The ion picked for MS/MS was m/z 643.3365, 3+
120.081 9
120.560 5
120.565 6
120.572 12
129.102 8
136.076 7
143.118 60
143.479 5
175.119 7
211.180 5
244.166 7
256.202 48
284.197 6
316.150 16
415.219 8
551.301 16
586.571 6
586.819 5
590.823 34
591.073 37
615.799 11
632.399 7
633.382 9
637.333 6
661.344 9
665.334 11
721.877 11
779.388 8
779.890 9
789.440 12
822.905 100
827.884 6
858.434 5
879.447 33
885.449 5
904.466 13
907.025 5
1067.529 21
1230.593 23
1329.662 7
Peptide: [Carbamidomethyl]-LLSDIVYYDKC[Carbamidomethyl]LNVR (0.75)
What each peak is:
120.081 9 n/a
120.560 5 n/a
120.565 6 n/a
120.572 12 n/a
129.102 8 n/a
136.076 7 immonium Y
143.118 60 a1
143.479 5 n/a
175.119 7 y1
211.180 5 n/a
244.166 7 n/a
256.202 48 a2
284.197 6 b2
316.150 16 internal-LSD
415.219 8 internal-SDIV
551.301 16 n/a
586.571 6 n/a
586.819 5 n/a
590.823 34 n/a
591.073 37 n/a
615.799 11 y9++
632.399 7 n/a
633.382 9 n/a
637.333 6 parent-H2O+++
661.344 9 y5
665.334 11 y10++
721.877 11 y11++
779.388 8 y12++
779.890 9 y12++ isotope
789.440 12 y6
822.905 100 y13++
827.884 6 n/a
858.434 5 n/a
879.447 33 y14++
885.449 5 n/a
904.466 13 y7
907.025 5 n/a
1067.529 21 y8
1230.593 23 y9
1329.662 7 y10

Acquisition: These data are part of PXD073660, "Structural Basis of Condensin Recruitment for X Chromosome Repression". Sample species: Caenorhabditis elegans. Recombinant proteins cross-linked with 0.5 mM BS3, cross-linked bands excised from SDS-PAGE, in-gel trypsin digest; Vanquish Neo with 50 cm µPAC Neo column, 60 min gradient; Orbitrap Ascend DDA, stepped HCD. Experimental condition: treatment: BS3 cross-linking; dose: 0.5 mM BS3; extract: in-gel trypsin digest of cross-linked bands. Digestion of the proteins employed trypsin. Mass spectrometer used: Orbitrap Ascend.